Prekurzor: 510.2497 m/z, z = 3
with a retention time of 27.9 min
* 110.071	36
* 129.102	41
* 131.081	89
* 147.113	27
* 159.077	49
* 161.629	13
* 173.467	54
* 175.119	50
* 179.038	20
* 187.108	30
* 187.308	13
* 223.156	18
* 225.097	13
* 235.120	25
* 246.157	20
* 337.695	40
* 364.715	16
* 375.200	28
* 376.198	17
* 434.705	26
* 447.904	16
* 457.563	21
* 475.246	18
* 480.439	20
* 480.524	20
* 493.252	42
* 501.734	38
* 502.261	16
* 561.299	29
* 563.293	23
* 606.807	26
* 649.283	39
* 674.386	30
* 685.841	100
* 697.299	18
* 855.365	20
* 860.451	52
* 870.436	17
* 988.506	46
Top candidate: SASASHQADIK(cm)EAR
Assignment confidence: 75%
Marked peaks: y(1) (175.119), y(2) (246.157), y(3) (375.200), y(4) (561.299), y(5) (674.386), y(5)^2+ (337.695), y(7) (860.451), y(8) (988.506), y(9)^2+ (563.293), y(10)^2+ (606.807), y(12)^2+ (685.841), y(12)^3+ (457.563), b(2) (159.077), b(9) (855.365), a(2) (131.081), H immonium (110.071)

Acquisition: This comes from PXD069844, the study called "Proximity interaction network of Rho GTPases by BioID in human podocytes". Source organism: Homo sapiens. Experimental condition: material: immortalized podocytes, streptavidin pulldown; treatment: BioID bait Rac1; genotype: nucleotide-free mutant. Cleaved with trypsin. What were the spectra measured on? Orbitrap Fusion.